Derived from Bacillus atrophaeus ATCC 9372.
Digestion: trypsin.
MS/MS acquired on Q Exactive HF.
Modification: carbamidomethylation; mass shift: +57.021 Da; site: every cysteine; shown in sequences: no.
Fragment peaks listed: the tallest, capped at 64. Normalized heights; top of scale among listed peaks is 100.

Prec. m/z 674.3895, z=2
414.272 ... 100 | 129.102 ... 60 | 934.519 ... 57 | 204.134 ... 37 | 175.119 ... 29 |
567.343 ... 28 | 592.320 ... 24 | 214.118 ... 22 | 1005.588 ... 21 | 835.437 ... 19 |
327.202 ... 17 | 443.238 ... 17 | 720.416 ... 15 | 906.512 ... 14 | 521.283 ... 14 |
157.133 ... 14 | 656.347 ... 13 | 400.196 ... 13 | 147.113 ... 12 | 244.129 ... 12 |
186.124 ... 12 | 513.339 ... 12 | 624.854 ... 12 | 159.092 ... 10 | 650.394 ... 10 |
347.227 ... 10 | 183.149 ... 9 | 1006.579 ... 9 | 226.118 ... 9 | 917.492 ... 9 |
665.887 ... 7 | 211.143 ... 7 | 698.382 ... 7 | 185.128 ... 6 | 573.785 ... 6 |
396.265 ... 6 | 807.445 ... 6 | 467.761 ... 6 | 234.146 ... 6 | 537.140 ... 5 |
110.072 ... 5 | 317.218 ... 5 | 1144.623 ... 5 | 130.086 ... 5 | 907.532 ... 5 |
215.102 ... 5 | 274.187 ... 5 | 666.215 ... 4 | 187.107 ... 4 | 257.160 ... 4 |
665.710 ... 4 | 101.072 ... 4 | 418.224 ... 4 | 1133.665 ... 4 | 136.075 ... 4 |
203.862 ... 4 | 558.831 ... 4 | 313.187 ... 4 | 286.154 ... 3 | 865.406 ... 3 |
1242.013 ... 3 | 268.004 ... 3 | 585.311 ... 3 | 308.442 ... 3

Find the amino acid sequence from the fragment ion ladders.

The neutral mass is 1346.764 Da for the 2+ precursor at m/z 674.3895.

y series, read from the C-terminus, starting from water plus a proton (19.018):
y1 147.113: +128.095 = K
y2 204.134: +57.021 = G
y3 317.218: +113.084 = L/I
y4 414.272: +97.054 = P
y5 513.339: +99.067 = V
y6 650.394: +137.055 = H
y? 1005.588: +355.194 = a gap, not read here
y? 1133.665: +128.077 = K
Gap from the last y ion to MH+: 214.11 = a gap, perhaps D + V

b series read N-terminus first; origin at a proton (1.007):
b2 215.102: +214.095 = a gap, perhaps D + V
b? 585.311: +370.209 = a gap, not read here
b? 698.382: +113.071 = L/I
b? 835.437: +137.055 = H
b? 934.519: +99.082 = V

Across the two ladders, b 585.311 to the complement of y 1005.588: 242.12 = a gap, perhaps E + L/I, or K + N, or N + Q

From these steps alone: [214.095 Da]K[242.12 Da]LHVPLGK. Read L as L or I.

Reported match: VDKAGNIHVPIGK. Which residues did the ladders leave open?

VD weighs 214.095, for the gap of 214.095.
AGN weighs 242.102, for the gap of 242.12.
Its calculated mass is 1346.767 Da, and the precursor gives 1346.764.

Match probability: 99%
Interpreted peaks: 110.072 imm H; 129.102 y1-H2O; 130.086 y1-NH3; 147.113 y1; 183.149 internal PI-CO; 186.124 y2-H2O; 187.107 a2; 204.134 y2; 211.143 internal PI; 215.102 b2; 244.129 internal DK; 257.160 internal KAG; 317.218 y3; 414.272 y4; 418.224 b8^2; 467.761 b9^2; 513.339 y5; 558.831 y11-NH3^2; 567.343 y11^2; 585.311 b6; 624.854 y12^2; 650.394 y6; 665.887 parent-NH3^2; 698.382 b7; 807.445 a8; 835.437 b8; 906.512 a9; 917.492 b9-NH3; 934.519 b9; 1005.588 y10; 1133.665 y11